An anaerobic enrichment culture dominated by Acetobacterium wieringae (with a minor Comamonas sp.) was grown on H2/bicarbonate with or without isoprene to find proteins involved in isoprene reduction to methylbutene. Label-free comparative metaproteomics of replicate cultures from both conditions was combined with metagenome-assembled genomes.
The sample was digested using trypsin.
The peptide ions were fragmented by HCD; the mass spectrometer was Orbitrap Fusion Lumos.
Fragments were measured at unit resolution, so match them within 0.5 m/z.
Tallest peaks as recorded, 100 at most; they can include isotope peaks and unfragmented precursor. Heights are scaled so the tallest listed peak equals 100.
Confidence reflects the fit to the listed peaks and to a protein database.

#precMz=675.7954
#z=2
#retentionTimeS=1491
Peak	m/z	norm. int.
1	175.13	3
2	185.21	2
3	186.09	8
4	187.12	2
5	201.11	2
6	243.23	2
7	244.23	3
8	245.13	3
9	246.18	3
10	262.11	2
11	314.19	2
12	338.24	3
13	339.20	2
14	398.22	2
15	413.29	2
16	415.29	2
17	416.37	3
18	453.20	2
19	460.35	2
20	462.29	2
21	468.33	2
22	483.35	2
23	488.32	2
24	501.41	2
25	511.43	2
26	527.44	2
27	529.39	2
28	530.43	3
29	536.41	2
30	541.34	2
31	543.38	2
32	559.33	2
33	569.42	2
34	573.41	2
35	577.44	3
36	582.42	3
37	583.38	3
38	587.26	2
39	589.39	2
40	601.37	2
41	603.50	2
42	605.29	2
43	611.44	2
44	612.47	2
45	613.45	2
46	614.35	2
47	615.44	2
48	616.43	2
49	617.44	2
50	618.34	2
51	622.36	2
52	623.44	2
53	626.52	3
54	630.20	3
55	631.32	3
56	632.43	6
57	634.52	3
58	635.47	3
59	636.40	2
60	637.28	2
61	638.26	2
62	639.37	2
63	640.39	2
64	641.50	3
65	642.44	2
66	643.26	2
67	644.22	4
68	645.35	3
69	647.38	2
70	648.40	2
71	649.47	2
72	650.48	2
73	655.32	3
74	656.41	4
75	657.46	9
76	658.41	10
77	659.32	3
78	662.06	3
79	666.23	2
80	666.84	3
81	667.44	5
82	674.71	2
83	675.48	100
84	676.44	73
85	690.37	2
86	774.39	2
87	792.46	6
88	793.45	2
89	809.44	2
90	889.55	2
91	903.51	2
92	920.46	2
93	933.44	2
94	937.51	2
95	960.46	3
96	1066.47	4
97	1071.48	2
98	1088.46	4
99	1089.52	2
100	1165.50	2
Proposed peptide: ANVNDM[+15.9949]LDKAED (near certain)
PTMs: oxidation on M6; Molecular formula: C53H87N15O24S; Calculated mass: 1349.5769 Da; Precursor mass error: -0.5 ppm; Matched intensity: 9%; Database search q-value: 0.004; Precursor neutral mass: 1349.576 Da
Annotated peaks: 186.09: b(2) | 1088.46: b(10) | 1066.47: y(9) | 577.44: y(5) | 666.84: parent-H2O(2+) | 640.39: y(11)(2+) | 643.26: b(6)-H2O | 462.29: y(4) | 690.37: y(6) | 1071.48: b(10)-NH3 | 889.55: b(8) | 774.39: b(7) | 1089.52: b(10) 13C | 1165.50: y(10)